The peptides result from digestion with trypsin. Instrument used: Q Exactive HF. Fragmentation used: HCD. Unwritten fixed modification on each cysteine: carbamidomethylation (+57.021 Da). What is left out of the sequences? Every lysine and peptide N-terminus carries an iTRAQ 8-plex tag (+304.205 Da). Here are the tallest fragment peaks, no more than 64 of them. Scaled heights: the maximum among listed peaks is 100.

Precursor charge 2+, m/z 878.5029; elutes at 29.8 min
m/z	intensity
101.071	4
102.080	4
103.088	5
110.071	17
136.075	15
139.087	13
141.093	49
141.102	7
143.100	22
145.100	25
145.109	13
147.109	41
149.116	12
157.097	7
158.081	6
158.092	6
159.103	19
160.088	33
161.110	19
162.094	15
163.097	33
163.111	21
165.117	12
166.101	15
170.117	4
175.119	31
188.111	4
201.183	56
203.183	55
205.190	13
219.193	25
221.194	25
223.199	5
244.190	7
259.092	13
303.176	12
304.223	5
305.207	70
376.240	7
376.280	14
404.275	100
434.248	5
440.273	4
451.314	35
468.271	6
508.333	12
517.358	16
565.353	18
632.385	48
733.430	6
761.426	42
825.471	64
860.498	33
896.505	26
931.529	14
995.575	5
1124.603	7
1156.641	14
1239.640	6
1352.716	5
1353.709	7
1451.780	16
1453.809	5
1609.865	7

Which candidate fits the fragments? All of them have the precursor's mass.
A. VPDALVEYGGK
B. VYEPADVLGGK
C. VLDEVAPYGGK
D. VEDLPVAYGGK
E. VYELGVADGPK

Select C (VLDEVAPYGGK).

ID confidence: 99%
Fragment matches: 136.075 = immonium Y, 305.207 = tag ion, 376.280 = a1, 404.275 = b1, 451.314 = y1, 508.333 = y2, 517.358 = b2, 565.353 = y3, 632.385 = b3, 733.430 = a4, 761.426 = b4, 825.471 = y5, 860.498 = b5, 896.505 = y6, 931.529 = b6, 995.575 = y7, 1124.603 = y8, 1239.640 = y9, 1352.716 = y10, 1353.709 = y10+i